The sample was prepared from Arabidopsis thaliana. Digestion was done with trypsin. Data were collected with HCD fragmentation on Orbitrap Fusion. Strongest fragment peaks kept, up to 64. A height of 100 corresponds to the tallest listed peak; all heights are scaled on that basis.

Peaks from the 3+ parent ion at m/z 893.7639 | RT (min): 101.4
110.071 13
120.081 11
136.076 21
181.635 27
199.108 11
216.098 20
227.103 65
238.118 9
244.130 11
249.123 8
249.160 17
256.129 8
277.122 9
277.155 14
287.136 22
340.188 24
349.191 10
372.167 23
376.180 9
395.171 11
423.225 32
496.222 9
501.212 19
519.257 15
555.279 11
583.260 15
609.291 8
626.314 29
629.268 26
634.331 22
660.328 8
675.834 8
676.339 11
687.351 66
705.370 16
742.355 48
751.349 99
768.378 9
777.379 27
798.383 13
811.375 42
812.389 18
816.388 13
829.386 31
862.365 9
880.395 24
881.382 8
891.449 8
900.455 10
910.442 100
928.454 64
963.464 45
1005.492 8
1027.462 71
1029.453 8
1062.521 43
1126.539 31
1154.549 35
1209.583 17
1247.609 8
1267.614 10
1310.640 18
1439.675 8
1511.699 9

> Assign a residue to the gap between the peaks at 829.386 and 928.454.
A residue mass of 99.068, that of valine (V), matches the observed gap of 99.068.

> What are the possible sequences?
AYHEQLSVPEITNAVFEPASM[Oxidation]MAK
Probability: 0.85
Runners-up: AYHEQLSVPEITNAVFEPASMM[Oxidation]AK (0.10)
Same sequence; the site is what is uncertain.

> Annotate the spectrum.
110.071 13 immonium H
120.081 11 immonium F
136.076 21 immonium Y
181.635 27 ?
199.108 11 internal PE-CO
216.098 20 internal TN
227.103 65 internal PE
238.118 9 internal PAS-H2O
244.130 11 ?
249.123 8 ?
249.160 17 ?
256.129 8 internal PAS
277.122 9 ?
277.155 14 ?
287.136 22 internal TNA
340.188 24 internal PEI
349.191 10 y3
372.167 23 b3
376.180 9 y7++
395.171 11 internal HEQ
423.225 32 ?
496.222 9 y4
501.212 19 b4
519.257 15 y5-CH4SO
555.279 11 internal PEITN
583.260 15 y5
609.291 8 ?
626.314 29 internal PEITNA
629.268 26 b5
634.331 22 b11++
660.328 8 ?
675.834 8 b12-H2O++
676.339 11 b12-NH3++
687.351 66 y7-CH4SO
705.370 16 ?
742.355 48 b6
751.349 99 y7
768.378 9 b14-H2O++
777.379 27 b14++
798.383 13 ?
811.375 42 b7-H2O
812.389 18 ?
816.388 13 y8-CH4SO
829.386 31 b7
862.365 9 ?
880.395 24 y8
881.382 8 ?
891.449 8 b16-H2O++
900.455 10 b16++
910.442 100 b8-H2O
928.454 64 b8
963.464 45 y9-CH4SO
1005.492 8 ?
1027.462 71 y9
1029.453 8 ?
1062.521 43 ?
1126.539 31 y10
1154.549 35 b10
1209.583 17 ?
1247.609 8 y12-CH4SO
1267.614 10 ?
1310.640 18 ?
1439.675 8 ?
1511.699 9 ?

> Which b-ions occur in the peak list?
b3, b4, b5, b6, b7, b8, b10, b11, b14 and b16.

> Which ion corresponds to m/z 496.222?
m/z 496.222 represents y4, namely the last 4 residues (MMAK), charge 1+.